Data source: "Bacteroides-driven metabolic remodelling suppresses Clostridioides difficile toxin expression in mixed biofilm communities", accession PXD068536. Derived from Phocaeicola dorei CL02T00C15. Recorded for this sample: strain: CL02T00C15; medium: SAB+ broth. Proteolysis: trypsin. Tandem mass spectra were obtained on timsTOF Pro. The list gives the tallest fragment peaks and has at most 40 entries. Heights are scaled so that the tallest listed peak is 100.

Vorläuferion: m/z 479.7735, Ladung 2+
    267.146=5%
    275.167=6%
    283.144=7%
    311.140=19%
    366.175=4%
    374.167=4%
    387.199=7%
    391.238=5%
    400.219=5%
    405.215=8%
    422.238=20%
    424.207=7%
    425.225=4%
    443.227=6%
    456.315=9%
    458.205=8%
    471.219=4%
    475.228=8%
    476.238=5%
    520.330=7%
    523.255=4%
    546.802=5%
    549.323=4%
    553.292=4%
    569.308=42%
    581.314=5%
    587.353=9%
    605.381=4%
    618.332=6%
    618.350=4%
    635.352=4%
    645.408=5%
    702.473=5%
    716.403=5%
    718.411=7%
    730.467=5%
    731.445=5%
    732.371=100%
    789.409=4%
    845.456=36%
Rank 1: LLYFFQK
Match confidence: 99%
Close rivals: -
Neutral mass: 957.532 Da
Assignments: y2 = 275.167 | int(YF-CO) = 283.144 | int(YF) = 311.140 | y3-NH3 = 405.215 | y3 = 422.238 | int(YFF) = 458.205 | y4 = 569.308 | y5 = 732.371 | y6 = 845.456